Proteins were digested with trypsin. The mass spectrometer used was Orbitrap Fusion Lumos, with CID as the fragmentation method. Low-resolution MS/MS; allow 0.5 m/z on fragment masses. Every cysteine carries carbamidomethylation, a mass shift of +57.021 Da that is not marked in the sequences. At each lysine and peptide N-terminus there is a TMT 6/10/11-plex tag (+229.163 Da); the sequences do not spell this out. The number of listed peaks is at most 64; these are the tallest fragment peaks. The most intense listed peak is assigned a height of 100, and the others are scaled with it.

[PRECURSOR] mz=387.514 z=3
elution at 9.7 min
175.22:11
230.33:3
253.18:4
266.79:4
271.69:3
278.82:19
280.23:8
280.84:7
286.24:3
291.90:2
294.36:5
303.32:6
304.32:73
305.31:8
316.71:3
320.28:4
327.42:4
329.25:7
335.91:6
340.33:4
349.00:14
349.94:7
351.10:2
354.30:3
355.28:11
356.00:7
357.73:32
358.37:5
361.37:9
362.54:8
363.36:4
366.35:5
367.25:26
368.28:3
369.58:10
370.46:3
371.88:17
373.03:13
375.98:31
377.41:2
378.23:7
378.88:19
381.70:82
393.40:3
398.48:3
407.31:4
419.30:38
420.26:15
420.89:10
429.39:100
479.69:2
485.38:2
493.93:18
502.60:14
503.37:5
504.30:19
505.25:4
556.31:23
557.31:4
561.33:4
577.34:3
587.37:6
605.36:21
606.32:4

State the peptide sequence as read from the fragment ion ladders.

In neutral form, the 3+ precursor at m/z 387.514 has a mass of 1159.520 Da.

y ions read from the C-terminal end; the starting point is water plus a proton (19.018):
y1 175.22: +156.20 = R
y2 304.32: +129.10 = E
y3 419.30: +114.98 = D
y4 556.31: +137.01 = H
Remainder from the last y ion to MH+: 604.22 = a gap (residues unknown)

b series, read from the N-terminus, starting from a proton (1.007):
b2 504.30: +503.29 = a gap, perhaps C(+57.02) + N, or H + H, after taking off the terminal +229.16
b3 605.36: +101.06 = T

Reading, N- to C-terminus: [gap 503.29]THDER (unresolved stretches are given as masses).

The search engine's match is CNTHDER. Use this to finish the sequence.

[+229.1629]-C[+57.0215]N accounts for the 503.29 gap (calc. 503.237).
Peptide mass: 1159.524 Da (calculated).

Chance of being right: 98%
Matched peaks:
- b5++, 429.39
- precursor-H2O+++, 381.70
- y2, 304.32
- y3, 419.30
- y4, 556.31
- b3, 605.36
- y4++, 278.82
- b2, 504.30
- b6++, 493.93
- b4++, 371.88
- y3 13C, 420.26
- y1, 175.22
- y5++, 329.25
- b3-H2O, 587.37
- y4 13C, 557.31
- b2 13C, 505.25
- b3 13C, 606.32
- y2-H2O, 286.24
- a3, 577.34